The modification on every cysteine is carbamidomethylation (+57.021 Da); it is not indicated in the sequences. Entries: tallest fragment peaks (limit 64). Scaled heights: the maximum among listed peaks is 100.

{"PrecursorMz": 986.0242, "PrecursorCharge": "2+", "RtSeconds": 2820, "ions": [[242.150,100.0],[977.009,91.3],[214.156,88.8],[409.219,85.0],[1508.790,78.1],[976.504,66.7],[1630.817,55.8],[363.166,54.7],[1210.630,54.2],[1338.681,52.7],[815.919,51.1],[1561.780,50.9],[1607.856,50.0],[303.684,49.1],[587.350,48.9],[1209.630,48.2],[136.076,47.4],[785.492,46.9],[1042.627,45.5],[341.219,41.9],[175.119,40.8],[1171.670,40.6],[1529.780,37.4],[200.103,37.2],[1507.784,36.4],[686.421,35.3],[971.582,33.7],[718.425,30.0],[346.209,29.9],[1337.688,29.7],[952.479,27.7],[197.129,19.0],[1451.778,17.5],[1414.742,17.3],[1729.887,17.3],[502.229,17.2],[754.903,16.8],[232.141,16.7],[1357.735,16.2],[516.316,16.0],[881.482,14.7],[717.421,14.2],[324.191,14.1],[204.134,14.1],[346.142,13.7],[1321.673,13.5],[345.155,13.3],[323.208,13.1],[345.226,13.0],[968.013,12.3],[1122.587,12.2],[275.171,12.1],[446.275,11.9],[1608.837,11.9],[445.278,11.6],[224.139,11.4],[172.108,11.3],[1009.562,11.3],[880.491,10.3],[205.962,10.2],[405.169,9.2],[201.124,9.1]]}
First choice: QIVTN[Deamidated]GGEEASVVVAAVAAGK, 99%
Formula: C84H143N23O31 | Calculated monoisotopic mass: 1970.0320 Da | Precursor mass error: +0.9 ppm | Intensity explained: 42% | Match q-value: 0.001 | Observed mass: 1970.034 Da | Order not shown by the fragments: Q1-I2, G7-E8, S11-V12, G20-K21
Annotation: int AAG = 200.103, int VT = 201.124, y2 = 204.134, a2 = 214.156, b2-H2O = 224.139, b2 = 242.150, y3 = 275.171, b3-H2O = 323.208, b3-NH3 = 324.191, b3 = 341.219, y4 = 346.209, y5 = 445.278, y6 = 516.316, y7 = 587.350, y8 = 686.421, y9 = 785.492, y18++ = 815.919, y11 = 971.582, y12 = 1042.627, y13 = 1171.670, y15 = 1357.735, y16 = 1414.742, y17 = 1529.780, y18 = 1630.817, y19 = 1729.887

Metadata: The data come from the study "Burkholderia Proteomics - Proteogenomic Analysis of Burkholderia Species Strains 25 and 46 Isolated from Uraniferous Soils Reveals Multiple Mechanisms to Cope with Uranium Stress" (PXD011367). The material is from Burkholderia sp. H5.7(2011). Conditions of this sample: strain: SRS-46; genome: SAMN08567954; material: cells; treatment: uranyl nitrate; dose: 1000 µM uranium; time: 1 day; medium: 4 M medium with 0.04% yeast extract. The digesting enzyme was trypsin. The spectra were recorded on Q Exactive.